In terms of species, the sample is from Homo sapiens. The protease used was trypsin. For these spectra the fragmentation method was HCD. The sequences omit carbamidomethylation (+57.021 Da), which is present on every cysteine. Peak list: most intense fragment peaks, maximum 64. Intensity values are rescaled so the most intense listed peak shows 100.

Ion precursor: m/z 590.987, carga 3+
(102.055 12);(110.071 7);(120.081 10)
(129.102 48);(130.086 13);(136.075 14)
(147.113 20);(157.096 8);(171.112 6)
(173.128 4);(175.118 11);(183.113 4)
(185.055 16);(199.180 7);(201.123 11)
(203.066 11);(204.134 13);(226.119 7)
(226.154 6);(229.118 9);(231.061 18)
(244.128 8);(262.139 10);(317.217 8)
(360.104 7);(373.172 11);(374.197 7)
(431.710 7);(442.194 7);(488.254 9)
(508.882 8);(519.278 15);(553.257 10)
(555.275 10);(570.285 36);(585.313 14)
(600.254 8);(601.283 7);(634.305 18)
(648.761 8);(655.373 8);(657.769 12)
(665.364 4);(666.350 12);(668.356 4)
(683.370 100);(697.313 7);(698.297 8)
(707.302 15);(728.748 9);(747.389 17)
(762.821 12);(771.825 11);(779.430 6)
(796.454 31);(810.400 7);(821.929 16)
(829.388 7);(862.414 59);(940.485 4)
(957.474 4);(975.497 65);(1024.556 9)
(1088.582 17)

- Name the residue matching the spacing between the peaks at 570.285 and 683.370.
  The interval measures 113.085 and matches leucine or isoleucine (L/I), residue mass 113.084.

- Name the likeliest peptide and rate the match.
  KPTENIIIDLDKEDK
ID confidence: confident

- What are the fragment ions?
  m/z 147.113: y1
m/z 262.139: y2
m/z 519.278: y4
m/z 634.305: y5
m/z 747.389: y6
m/z 374.197: y6^2+
m/z 862.414: y7
m/z 431.710: y7^2+
m/z 975.497: y8
m/z 488.254: y8^2+
m/z 1088.582: y9
m/z 821.929: y14^2+
m/z 226.154: b2
m/z 570.285: b5
m/z 683.370: b6
m/z 796.454: b7
m/z 1024.556: b9
m/z 129.102: y1-18
m/z 130.086: y1-17
m/z 244.128: y2-18
m/z 373.172: y3-18
m/z 553.257: b5-17
m/z 665.364: b6-18
m/z 666.350: b6-17
m/z 779.430: b7-17
m/z 655.373: a6
m/z 585.313: precursor-17^3+
m/z 201.123: int. ID-28
m/z 229.118: int. ID
m/z 442.194: int. PTEN
m/z 555.275: int. PTENI
m/z 668.356: int. PTENII
m/z 102.055: immonium E

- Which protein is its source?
  Versican core protein (VCAN, P13611), residues 2538 to 2552.

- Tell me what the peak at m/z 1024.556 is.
  Ion: b9. m/z: 1024.556. Corresponds to the first 9 residues (KPTENIIID), charge 1+.

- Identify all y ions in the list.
  y1, y2, y4, y5, y6, y7, y8, y9 and y14.

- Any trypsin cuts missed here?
  Yes, 1: after K12.